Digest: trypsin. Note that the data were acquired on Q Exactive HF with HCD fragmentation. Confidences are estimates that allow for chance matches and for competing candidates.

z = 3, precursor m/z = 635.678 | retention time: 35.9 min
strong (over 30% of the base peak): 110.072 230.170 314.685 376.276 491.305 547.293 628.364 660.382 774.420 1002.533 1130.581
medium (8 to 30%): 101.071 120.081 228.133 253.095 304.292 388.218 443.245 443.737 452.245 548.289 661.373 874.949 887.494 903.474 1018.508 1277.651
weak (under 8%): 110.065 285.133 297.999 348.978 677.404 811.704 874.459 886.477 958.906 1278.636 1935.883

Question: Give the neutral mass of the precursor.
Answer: 1904.012 Da, i.e. (m/z − 1.00728) × 3.

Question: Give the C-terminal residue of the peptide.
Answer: Lysine (K).

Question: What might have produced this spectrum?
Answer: {"[TMT6plex]-TSELNLDQFHDK[TMT6plex]": "very high, 99%"}

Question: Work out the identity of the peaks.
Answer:
m/z 101.071: Imm-Q
m/z 110.072: Imm-H
m/z 120.081: Imm-F
m/z 228.133: int LN
m/z 230.170: whole tag
m/z 253.095: int HD
m/z 285.133: int FH
m/z 314.685: y3++
m/z 376.276: y1+
m/z 388.218: y4++
m/z 443.245: y5-H2O++
m/z 443.737: y5-NH3++
m/z 452.245: y5++
m/z 491.305: y2+
m/z 547.293: b3+
m/z 628.364: y3+
m/z 660.382: b4+
m/z 774.420: b5+
m/z 886.477: y5-NH3+
m/z 887.494: b6+
m/z 903.474: y5+
m/z 1002.533: b7+
m/z 1018.508: y6+
m/z 1130.581: b8+
m/z 1277.651: b9+

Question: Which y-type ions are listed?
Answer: y1, y2, y3, y4, y5 and y6.

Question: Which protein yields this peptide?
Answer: Calnexin (Canx, P35565), residues 172 to 183.

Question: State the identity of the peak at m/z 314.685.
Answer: That peak, m/z 314.685, is y3++: the last 3 residues (HDK), charge 2+.